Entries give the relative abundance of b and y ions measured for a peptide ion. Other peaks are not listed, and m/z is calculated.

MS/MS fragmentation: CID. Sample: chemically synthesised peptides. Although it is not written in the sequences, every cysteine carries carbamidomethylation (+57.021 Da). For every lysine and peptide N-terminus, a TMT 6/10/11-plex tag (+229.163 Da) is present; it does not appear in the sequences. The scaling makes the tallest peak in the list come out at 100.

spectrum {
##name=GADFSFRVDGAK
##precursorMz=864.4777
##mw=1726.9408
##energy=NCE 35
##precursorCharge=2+
|| Ion m/z || Rel. Int. || assignment ||
|| 287.192 || 3 || b1 ||
|| 358.229 || 4 || b2 ||
|| 376.276 || 14 || y1 ||
|| 447.313 || 3 || y2 ||
|| 473.256 || 38 || b3 ||
|| 504.334 || 88 || y3 ||
|| 505.766 || 12 || b7++ ||
|| 511.303 || 1 || y7++ ||
|| 554.819 || 2 || y8++ ||
|| 612.814 || 29 || b9++ ||
|| 619.361 || 6 || y4 ||
|| 620.324 || 5 || b4 ||
|| 628.353 || 96 || y9++ ||
|| 676.843 || 4 || b11++ ||
|| 685.867 || 11 || y10++ ||
|| 707.356 || 7 || b5 ||
|| 718.430 || 7 || y5 ||
|| 721.385 || 2 || y11++ ||
|| 874.531 || 2 || y6 ||
|| 1010.526 || 4 || b7 ||
|| 1021.599 || 1 || y7 ||
|| 1108.631 || 6 || y8 ||
|| 1109.594 || 4 || b8 ||
|| 1224.621 || 100 || b9 ||
|| 1255.700 || 37 || y9 ||
|| 1352.680 || 5 || b11 ||
|| 1370.727 || 6 || y10 ||
}

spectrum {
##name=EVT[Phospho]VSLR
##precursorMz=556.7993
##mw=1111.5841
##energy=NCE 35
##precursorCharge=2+
|| Ion m/z || Rel. Int. || assignment ||
|| 175.119 || 26 || y1 ||
|| 288.203 || 12 || y2 ||
|| 328.162 || 1 || y5++ ||
|| 359.213 || 12 || b1 ||
|| 375.235 || 61 || y3 ||
|| 377.697 || 2 || y6++ ||
|| 458.281 || 9 || b2 ||
|| 474.303 || 100 || y4 ||
|| 639.295 || 6 || b3 ||
|| 655.317 || 7 || y5 ||
|| 738.364 || 15 || b4 ||
|| 754.386 || 9 || y6 ||
|| 825.396 || 15 || b5 ||
|| 938.480 || 18 || b6 ||
}

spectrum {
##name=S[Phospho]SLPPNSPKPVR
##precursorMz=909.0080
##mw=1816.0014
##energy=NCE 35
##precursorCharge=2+
|| Ion m/z || Rel. Int. || assignment ||
|| 274.187 || 1 || y2 ||
|| 371.240 || 6 || y3 ||
|| 397.169 || 9 || b1 ||
|| 456.795 || 2 || y6++ ||
|| 484.201 || 3 || b2 ||
|| 562.343 || 2 || y8++ ||
|| 597.285 || 29 || b3 ||
|| 610.869 || 14 || y9++ ||
|| 667.411 || 3 || y10++ ||
|| 694.337 || 4 || b4 ||
|| 710.927 || 7 || y11++ ||
|| 723.892 || 3 || b9++ ||
|| 728.498 || 3 || y4 ||
|| 772.418 || 10 || b10++ ||
|| 821.952 || 6 || b11++ ||
|| 825.551 || 24 || y5 ||
|| 912.583 || 3 || y6 ||
|| 992.465 || 5 || b7 ||
|| 1089.518 || 3 || b8 ||
|| 1123.678 || 5 || y8 ||
|| 1220.731 || 100 || y9 ||
|| 1333.815 || 6 || y10 ||
|| 1420.847 || 11 || y11 ||
|| 1446.776 || 5 || b9 ||
|| 1543.829 || 3 || b10 ||
|| 1642.897 || 2 || b11 ||
}

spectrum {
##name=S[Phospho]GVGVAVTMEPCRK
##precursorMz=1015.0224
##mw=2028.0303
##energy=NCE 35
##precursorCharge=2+
|| Ion m/z || Rel. Int. || assignment ||
|| 376.276 || 42 || y1 ||
|| 397.169 || 6 || b1 ||
|| 532.377 || 2 || y2 ||
|| 553.258 || 13 || b3 ||
|| 575.799 || 7 || y7++ ||
|| 610.280 || 6 || b4 ||
|| 625.333 || 6 || y8++ ||
|| 660.852 || 9 || y9++ ||
|| 692.407 || 3 || y3 ||
|| 709.348 || 10 || b5 ||
|| 710.386 || 6 || y10++ ||
|| 738.897 || 7 || y11++ ||
|| 780.385 || 17 || b6 ||
|| 788.431 || 12 || y12++ ||
|| 789.460 || 100 || y4 ||
|| 816.942 || 36 || y13++ ||
|| 827.388 || 94 || b13++ ||
|| 879.454 || 36 || b7 ||
|| 918.503 || 23 || y5 ||
|| 980.502 || 10 || b8 ||
|| 1049.543 || 20 || y6 ||
|| 1111.542 || 3 || b9 ||
|| 1150.591 || 27 || y7 ||
|| 1240.585 || 37 || b10 ||
|| 1249.659 || 22 || y8 ||
|| 1320.697 || 28 || y9 ||
|| 1419.765 || 5 || y10 ||
|| 1476.786 || 15 || y11 ||
|| 1575.855 || 2 || y12 ||
|| 1632.876 || 16 || y13 ||
|| 1653.769 || 14 || b13 ||
}

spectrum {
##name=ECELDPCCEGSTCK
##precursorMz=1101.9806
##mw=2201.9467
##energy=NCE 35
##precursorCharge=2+
|| Ion m/z || Rel. Int. || assignment ||
|| 359.213 || 2 || b1 ||
|| 376.276 || 1 || y1 ||
|| 519.243 || 2 || b2 ||
|| 536.306 || 1 || y2 ||
|| 637.354 || 2 || y3 ||
|| 648.286 || 8 || b3 ||
|| 724.386 || 1 || y4 ||
|| 761.370 || 5 || b4 ||
|| 778.341 || 1 || y11++ ||
|| 781.408 || 7 || y5 ||
|| 876.397 || 100 || b5 ||
|| 910.450 || 2 || y6 ||
|| 1070.481 || 5 || y7 ||
|| 1133.480 || 1 || b7 ||
|| 1230.511 || 1 || y8 ||
|| 1293.511 || 1 || b8 ||
|| 1327.564 || 85 || y9 ||
|| 1422.554 || 3 || b9 ||
|| 1442.591 || 5 || y10 ||
|| 1555.675 || 2 || y11 ||
|| 1827.686 || 1 || b13 ||
|| 1844.748 || 1 || y13 ||
}

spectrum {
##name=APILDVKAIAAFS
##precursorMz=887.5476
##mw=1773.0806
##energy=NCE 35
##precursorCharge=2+
|| Ion m/z || Rel. Int. || assignment ||
|| 301.207 || 11 || b1 ||
|| 511.344 || 4 || b3 ||
|| 598.394 || 15 || b7++ ||
|| 624.428 || 6 || b4 ||
|| 633.913 || 26 || b8++ ||
|| 690.455 || 58 || b9++ ||
|| 725.974 || 68 || b10++ ||
|| 737.448 || 1 || y12++ ||
|| 739.455 || 36 || b5 ||
|| 761.492 || 100 || b11++ ||
|| 835.026 || 63 || b12++ ||
|| 838.524 || 5 || b6 ||
|| 936.572 || 4 || y7 ||
|| 1035.640 || 25 || y8 ||
|| 1150.667 || 9 || y9 ||
|| 1195.781 || 2 || b7 ||
|| 1263.751 || 4 || y10 ||
|| 1266.819 || 2 || b8 ||
|| 1379.903 || 1 || b9 ||
|| 1473.888 || 23 || y12 ||
}

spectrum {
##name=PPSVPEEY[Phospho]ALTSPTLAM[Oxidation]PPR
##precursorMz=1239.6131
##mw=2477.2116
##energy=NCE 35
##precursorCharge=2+
|| Ion m/z || Rel. Int. || assignment ||
|| 369.224 || 3 || y3 ||
|| 511.308 || 8 || b3 ||
|| 516.260 || 2 || y4 ||
|| 587.297 || 2 || y5 ||
|| 610.376 || 28 || b4 ||
|| 635.845 || 1 || y12++ ||
|| 821.881 || 1 || y14++ ||
|| 836.472 || 5 || b6 ||
|| 898.482 || 9 || y8 ||
|| 934.929 || 1 || y16++ ||
|| 965.514 || 4 || b7 ||
|| 984.463 || 1 || y17++ ||
|| 985.514 || 8 || y9 ||
|| 1076.505 || 2 || y19++ ||
|| 1086.561 || 3 || y10 ||
|| 1199.645 || 36 || y11 ||
|| 1208.544 || 100 || b8 ||
|| 1270.682 || 1 || y12 ||
|| 1279.581 || 2 || b9 ||
|| 1392.665 || 4 || b10 ||
|| 1493.713 || 2 || b11 ||
|| 1513.712 || 2 || y13 ||
|| 1580.745 || 2 || b12 ||
|| 1771.797 || 2 || y15 ||
|| 1868.850 || 23 || y16 ||
|| 1891.929 || 1 || b15 ||
|| 1962.966 || 2 || b16 ||
|| 1967.918 || 2 || y17 ||
}

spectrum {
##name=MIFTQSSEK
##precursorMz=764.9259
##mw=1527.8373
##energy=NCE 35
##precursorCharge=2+
|| Ion m/z || Rel. Int. || assignment ||
|| 361.211 || 63 || b1 ||
|| 376.276 || 37 || y1 ||
|| 474.295 || 54 || b2 ||
|| 505.318 || 12 || y2 ||
|| 584.824 || 2 || y8++ ||
|| 592.350 || 30 || y3 ||
|| 621.363 || 41 || b3 ||
|| 679.382 || 49 || y4 ||
|| 722.411 || 21 || b4 ||
|| 807.441 || 24 || y5 ||
|| 850.469 || 22 || b5 ||
|| 908.489 || 50 || y6 ||
|| 937.501 || 17 || b6 ||
|| 1024.533 || 7 || b7 ||
|| 1055.557 || 100 || y7 ||
|| 1153.576 || 22 || b8 ||
|| 1168.641 || 52 || y8 ||
}

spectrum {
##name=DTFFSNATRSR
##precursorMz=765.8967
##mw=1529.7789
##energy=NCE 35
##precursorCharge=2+
|| Ion m/z || Rel. Int. || assignment ||
|| 262.151 || 1 || y2 ||
|| 345.197 || 10 || b1 ||
|| 446.245 || 2 || b2 ||
|| 469.744 || 1 || y8++ ||
|| 543.278 || 2 || y9++ ||
|| 590.337 || 2 || y5 ||
|| 593.802 || 100 || y10++ ||
|| 635.325 || 2 || b9++ ||
|| 678.841 || 11 || b10++ ||
|| 704.380 || 3 || y6 ||
|| 740.382 || 5 || b4 ||
|| 791.412 || 2 || y7 ||
|| 827.414 || 1 || b5 ||
|| 938.480 || 2 || y8 ||
|| 941.457 || 3 || b6 ||
|| 1012.494 || 3 || b7 ||
|| 1085.549 || 1 || y9 ||
|| 1186.596 || 10 || y10 ||
|| 1269.642 || 2 || b9 ||
|| 1356.675 || 4 || b10 ||
}

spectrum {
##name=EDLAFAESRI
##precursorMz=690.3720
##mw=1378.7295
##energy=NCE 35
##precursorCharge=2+
|| Ion m/z || Rel. Int. || assignment ||
|| 359.213 || 14 || b1 ||
|| 375.235 || 57 || y3 ||
|| 474.240 || 81 || b2 ||
|| 575.315 || 14 || y5 ||
|| 587.324 || 14 || b3 ||
|| 624.825 || 52 || b9++ ||
|| 658.361 || 57 || b4 ||
|| 722.383 || 14 || y6 ||
|| 793.420 || 19 || y7 ||
|| 805.429 || 38 || b5 ||
|| 876.466 || 29 || b6 ||
|| 906.504 || 71 || y8 ||
|| 1005.509 || 100 || b7 ||
|| 1021.531 || 14 || y9 ||
|| 1092.541 || 10 || b8 ||
}

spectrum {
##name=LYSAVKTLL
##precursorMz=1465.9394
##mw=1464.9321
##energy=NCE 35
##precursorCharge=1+
|| Ion m/z || Rel. Int. || assignment ||
|| 506.318 || 5 || b2 ||
|| 593.350 || 9 || b3 ||
|| 664.387 || 17 || b4 ||
|| 703.492 || 19 || y4 ||
|| 763.455 || 23 || b5 ||
|| 802.560 || 9 || y5 ||
|| 873.597 || 7 || y6 ||
|| 960.629 || 12 || y7 ||
|| 1120.713 || 100 || b6 ||
|| 1123.692 || 21 || y8 ||
|| 1221.761 || 74 || b7 ||
|| 1334.845 || 81 || b8 ||
}

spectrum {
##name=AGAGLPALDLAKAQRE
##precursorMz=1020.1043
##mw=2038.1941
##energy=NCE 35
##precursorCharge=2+
|| Ion m/z || Rel. Int. || assignment ||
|| 301.207 || 3 || b1 ||
|| 358.229 || 9 || b2 ||
|| 429.266 || 17 || b3 ||
|| 432.220 || 1 || y3 ||
|| 486.287 || 45 || b4 ||
|| 503.257 || 4 || y4 ||
|| 580.335 || 1 || y8++ ||
|| 599.371 || 49 || b5 ||
|| 672.396 || 1 || y10++ ||
|| 696.424 || 3 || b6 ||
|| 720.922 || 10 || y11++ ||
|| 767.461 || 11 || b7 ||
|| 768.979 || 6 || b12++ ||
|| 777.464 || 3 || y12++ ||
|| 804.498 || 4 || b13++ ||
|| 805.975 || 5 || y13++ ||
|| 841.494 || 3 || y14++ ||
|| 860.515 || 9 || y5 ||
|| 868.527 || 6 || b14++ ||
|| 870.004 || 8 || y15++ ||
|| 880.545 || 9 || b8 ||
|| 931.552 || 11 || y6 ||
|| 946.578 || 25 || b15++ ||
|| 995.572 || 67 || b9 ||
|| 1044.636 || 100 || y7 ||
|| 1108.656 || 5 || b10 ||
|| 1159.663 || 15 || y8 ||
|| 1179.693 || 4 || b11 ||
|| 1272.747 || 7 || y9 ||
|| 1343.784 || 4 || y10 ||
|| 1440.837 || 91 || y11 ||
|| 1536.951 || 4 || b12 ||
|| 1553.921 || 5 || y12 ||
|| 1607.989 || 2 || b13 ||
|| 1610.943 || 11 || y13 ||
|| 1681.980 || 3 || y14 ||
|| 1736.047 || 2 || b14 ||
|| 1739.001 || 9 || y15 ||
}